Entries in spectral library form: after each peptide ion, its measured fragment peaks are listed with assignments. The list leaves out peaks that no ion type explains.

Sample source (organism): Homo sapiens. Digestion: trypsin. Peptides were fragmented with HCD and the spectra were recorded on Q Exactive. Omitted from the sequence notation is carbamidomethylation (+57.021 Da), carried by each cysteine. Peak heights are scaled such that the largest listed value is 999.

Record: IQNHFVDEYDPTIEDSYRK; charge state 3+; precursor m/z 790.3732
110.07	229 [Imm-H],
120.08	180 [Imm-F],
129.10	600 [y(1)-18],
136.08	707 [Imm-Y],
147.11	195 [y(1)],
242.15	179 [b(2)],
554.78	681 [y(9)^2+],
668.34	165 [y(5)],
758.36	161 [y(12)^2+],
797.38	621 [y(6)],
910.45	252 [y(7)],
983.45	999 [b(8)],
1011.50	174 [y(8)],
1108.57	393 [y(9)],
1261.55	316 [b(10)]
Est. probability: 99%